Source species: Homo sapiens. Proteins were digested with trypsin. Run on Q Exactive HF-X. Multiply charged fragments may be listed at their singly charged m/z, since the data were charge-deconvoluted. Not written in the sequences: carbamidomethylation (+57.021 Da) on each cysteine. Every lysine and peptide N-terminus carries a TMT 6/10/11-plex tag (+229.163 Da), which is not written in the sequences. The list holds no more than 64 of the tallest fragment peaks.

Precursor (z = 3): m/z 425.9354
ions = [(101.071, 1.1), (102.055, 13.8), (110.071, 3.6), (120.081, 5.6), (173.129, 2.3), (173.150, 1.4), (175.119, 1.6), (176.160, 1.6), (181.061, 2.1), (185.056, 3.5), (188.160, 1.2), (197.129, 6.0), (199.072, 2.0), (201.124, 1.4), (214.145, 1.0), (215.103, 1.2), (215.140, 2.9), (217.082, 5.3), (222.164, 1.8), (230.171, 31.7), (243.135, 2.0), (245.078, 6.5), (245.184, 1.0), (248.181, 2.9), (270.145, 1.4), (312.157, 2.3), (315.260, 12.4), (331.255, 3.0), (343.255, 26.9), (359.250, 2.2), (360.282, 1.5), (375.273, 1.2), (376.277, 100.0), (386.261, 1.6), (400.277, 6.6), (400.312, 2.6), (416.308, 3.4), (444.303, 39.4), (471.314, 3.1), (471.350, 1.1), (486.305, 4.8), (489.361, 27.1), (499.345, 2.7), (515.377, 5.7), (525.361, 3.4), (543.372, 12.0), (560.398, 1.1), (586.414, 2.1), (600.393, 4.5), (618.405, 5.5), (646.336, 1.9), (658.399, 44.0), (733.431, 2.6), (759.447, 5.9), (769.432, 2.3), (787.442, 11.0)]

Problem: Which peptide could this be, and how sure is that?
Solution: ITVDELK, 90% / LTVDELK, 5%
The sequence fits with Ile and with Leu.

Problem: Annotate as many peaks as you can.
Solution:
  102.055 E immonium
  173.129 int. TV-CO
  201.124 int. TV
  215.103 int. VD
  215.140 int. EL-CO
  217.082 int. DE-CO
  230.171 tag ion
  243.135 int. EL
  245.078 int. DE
  245.184 y2(2+)
  315.260 a1
  343.255 b1
  359.250 y1-NH3
  376.277 y1
  416.308 a2
  444.303 b2
  471.350 y2-H2O
  489.361 y2
  515.377 a3
  525.361 b3-H2O
  543.372 b3
  600.393 y3-H2O
  618.405 y3
  658.399 b4
  733.431 y4
  759.447 a5
  769.432 b5-H2O
  787.442 b5

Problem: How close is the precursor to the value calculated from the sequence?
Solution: Error in ppm: -0.6 (calculated m/z 425.9357).